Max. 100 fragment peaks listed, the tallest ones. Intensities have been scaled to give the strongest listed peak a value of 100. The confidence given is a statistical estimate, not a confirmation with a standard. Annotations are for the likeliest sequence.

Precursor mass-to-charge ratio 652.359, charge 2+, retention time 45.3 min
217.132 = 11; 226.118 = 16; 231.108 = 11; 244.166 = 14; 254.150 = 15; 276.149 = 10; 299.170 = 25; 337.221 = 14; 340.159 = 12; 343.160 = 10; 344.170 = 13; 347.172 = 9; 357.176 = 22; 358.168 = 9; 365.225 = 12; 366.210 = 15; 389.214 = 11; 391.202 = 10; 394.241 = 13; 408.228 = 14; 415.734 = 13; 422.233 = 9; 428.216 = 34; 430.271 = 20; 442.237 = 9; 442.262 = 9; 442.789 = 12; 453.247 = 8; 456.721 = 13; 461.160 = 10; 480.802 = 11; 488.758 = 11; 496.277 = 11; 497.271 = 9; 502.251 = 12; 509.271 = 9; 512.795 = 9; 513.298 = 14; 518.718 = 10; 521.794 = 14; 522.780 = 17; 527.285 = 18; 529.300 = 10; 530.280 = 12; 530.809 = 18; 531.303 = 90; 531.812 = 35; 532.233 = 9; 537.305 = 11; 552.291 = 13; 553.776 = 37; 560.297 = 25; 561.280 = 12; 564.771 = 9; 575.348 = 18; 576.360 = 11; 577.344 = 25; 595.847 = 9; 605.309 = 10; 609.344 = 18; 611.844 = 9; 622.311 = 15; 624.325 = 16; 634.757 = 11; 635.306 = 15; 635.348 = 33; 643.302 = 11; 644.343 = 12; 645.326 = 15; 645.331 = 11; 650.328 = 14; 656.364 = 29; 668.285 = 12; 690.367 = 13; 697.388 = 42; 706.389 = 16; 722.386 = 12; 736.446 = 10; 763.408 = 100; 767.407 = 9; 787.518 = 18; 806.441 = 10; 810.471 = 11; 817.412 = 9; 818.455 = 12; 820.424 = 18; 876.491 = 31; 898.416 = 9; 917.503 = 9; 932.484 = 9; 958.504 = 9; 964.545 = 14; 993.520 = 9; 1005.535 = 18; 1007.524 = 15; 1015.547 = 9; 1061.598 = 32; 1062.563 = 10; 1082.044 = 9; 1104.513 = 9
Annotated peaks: {"430.271": "y4", "577.344": "y5 +F", "706.389": "y6 +E", "763.408": "y7 +G", "876.491": "y8 +L", "1005.535": "y9 +E", "560.297": "y10²⁺ +N", "299.170": "b3 +ALN", "428.216": "b4 +E"}
Possible sequences:
1) ALNELGEFGVVR [99%]
Elemental formula: C58H94N16O18
Bonds covered: 7 of 11
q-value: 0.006
Neutral mass: 1302.703 Da

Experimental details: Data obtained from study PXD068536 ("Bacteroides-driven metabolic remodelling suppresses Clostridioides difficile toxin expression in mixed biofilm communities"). The sample was prepared from Phocaeicola dorei CL02T00C15. The sample: strain: CL02T00C15; medium: SAB+ broth. Proteins were proteolysed with trypsin. For these measurements the instrument was timsTOF Pro.